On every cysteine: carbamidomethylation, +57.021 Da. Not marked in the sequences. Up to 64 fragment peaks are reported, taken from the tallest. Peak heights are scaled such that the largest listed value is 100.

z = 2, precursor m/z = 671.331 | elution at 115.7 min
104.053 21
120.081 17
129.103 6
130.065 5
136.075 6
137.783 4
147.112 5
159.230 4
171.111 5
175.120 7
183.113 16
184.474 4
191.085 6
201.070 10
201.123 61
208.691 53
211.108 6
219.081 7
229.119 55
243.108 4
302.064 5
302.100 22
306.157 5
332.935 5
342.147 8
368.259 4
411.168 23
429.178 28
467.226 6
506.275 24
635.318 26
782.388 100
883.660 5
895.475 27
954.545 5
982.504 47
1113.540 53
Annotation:
immonium M 104.053
immonium F 120.081
y1 175.120
MS-CO internal 191.085
MS-H2O internal 201.070
a2 201.123
b2-H2O 211.108
MS internal 219.081
b2 229.119
y2 306.157
b3-H2O 342.147
b4-H2O 429.178
y4 506.275
y5 635.318
y6 782.388
y7 895.475
y8 982.504
y9 1113.540
Peptide call: EVMSIFESLMR
Chance of being right: 0.99
Formula: C58H96N14O18S2 | Theoretical neutral mass: 1340.6468 Da | Explained intensity: 73% | Cleavages seen: 8 of 10 | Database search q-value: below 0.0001 | Neutral mass: 1340.647 Da | Residues the ladder does not order: E1-V2, S8-L9

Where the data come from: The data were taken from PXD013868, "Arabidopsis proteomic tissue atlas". Sample origin: Arabidopsis thaliana. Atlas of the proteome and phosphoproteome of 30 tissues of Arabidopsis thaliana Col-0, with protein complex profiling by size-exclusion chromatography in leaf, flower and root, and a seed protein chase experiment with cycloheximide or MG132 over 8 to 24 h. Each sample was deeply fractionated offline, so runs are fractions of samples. Sample details: strain: Columbia-0; genotype: wild type. The sample was digested using trypsin. Instrument used: Q Exactive HF. Fragmentation used: HCD.